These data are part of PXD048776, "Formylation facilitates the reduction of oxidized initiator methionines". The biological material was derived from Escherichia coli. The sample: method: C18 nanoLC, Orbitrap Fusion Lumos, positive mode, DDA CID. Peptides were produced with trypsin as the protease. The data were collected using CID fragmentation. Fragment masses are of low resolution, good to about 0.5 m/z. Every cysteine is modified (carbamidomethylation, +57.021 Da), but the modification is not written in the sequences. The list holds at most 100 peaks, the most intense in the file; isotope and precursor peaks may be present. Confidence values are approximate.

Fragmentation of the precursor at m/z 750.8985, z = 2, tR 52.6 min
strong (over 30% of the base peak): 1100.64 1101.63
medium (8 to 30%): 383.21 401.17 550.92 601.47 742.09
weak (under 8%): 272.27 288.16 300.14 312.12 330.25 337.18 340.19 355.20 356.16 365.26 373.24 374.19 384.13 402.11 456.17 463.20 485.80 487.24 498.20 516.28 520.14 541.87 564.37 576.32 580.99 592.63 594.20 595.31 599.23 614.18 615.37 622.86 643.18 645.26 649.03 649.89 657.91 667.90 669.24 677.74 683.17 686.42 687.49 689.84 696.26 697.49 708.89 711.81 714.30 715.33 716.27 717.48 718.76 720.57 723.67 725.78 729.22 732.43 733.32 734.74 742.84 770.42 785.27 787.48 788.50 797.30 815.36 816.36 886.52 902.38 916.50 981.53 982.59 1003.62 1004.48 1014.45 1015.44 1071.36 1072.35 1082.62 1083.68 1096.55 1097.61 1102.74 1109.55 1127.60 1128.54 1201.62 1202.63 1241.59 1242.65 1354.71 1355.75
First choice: ADLTPSETAQLNLK
P(correct): 0.99
Elemental formula: C64H109N17O24 | Explained intensity: 76% | Backbone bonds with an ion: 11 of 13 | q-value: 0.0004 | Protein match: Phosphoenolpyruvate-protein phosphotransferase (ptsI, P08839) | Protein positions: 161-174 | Species: Escherichia coli | Precursor neutral mass: 1499.782 Da | Termini: one end was not made by the enzyme | Residues whose order the peaks leave open: A1-D2, S6-E7
Peak assignments:
ion	m/z
b3	300.14
y3-H2O	356.16
y3	374.19
b4-H2O	383.21
b4-H2O iso1	384.13
b4	401.17
b4 iso1	402.11
y4	487.24
y10^2	550.92
y11^2	601.47
y5	615.37
y12^2	657.91
y6	686.42
y6 iso1	687.49
b7-H2O	696.26
b7	714.30
p-H2O^2	742.09
y7	787.48
y7 iso1	788.50
y9	1003.62
y9 iso1	1004.48
b10	1014.45
b10 iso1	1015.44
y10-NH3	1083.68
y10	1100.64
y10 iso1	1101.63
b11	1127.60
b11 iso1	1128.54
y11	1201.62
y11 iso1	1202.63
b12	1241.59
b12 iso1	1242.65
b13	1354.71
b13 iso1	1355.75